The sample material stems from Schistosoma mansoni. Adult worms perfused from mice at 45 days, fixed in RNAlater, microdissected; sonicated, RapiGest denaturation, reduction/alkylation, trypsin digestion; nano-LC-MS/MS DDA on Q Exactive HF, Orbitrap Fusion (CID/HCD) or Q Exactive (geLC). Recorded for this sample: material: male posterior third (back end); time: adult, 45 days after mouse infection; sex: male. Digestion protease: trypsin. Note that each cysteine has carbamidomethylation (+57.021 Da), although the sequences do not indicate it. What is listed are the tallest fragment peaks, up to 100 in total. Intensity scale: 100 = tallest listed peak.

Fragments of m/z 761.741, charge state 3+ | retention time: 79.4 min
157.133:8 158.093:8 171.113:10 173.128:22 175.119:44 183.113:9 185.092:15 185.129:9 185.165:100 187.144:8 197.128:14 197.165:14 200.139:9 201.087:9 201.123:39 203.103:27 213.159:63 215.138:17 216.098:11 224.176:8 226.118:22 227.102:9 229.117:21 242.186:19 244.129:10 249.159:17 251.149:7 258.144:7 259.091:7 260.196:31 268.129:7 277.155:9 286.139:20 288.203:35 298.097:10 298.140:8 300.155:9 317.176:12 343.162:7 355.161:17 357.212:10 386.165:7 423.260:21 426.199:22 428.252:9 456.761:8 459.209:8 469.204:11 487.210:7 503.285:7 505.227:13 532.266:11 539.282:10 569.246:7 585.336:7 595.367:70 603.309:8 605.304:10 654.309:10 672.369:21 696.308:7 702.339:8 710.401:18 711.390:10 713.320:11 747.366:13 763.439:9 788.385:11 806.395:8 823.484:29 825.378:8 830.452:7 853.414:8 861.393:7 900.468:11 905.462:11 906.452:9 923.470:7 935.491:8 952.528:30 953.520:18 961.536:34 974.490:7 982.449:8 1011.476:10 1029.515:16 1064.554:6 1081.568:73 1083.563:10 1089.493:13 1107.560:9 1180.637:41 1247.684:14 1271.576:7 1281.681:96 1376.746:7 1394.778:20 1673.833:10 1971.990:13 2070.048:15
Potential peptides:
  VIVEGICHQGTKPQEAIYIK: 90%
PTMs: only the fixed ones; Elemental formula: C102H167N27O30S; Calculated monoisotopic mass: 2282.2093 Da; Protein match: Coronin (A0A3Q0KCF9); Residues: 204-223; Organism: Schistosoma mansoni
Annotated peaks: 260.196 [y2 +IK], 423.260 [y3 +Y], 961.536 [y8], 1971.990 [y17], 213.159 [b2 +VI], 1083.563 [y19-H2O^2], 185.165 [a2]
Likely also present: KLTVEEIDAHLVR, charge 2, m/z 761.93; its peaks: 175.119 [y1], 242.186 [b2], 595.367 [y5], 1081.568 [y9], 1180.637 [y10], 1281.681 [y11]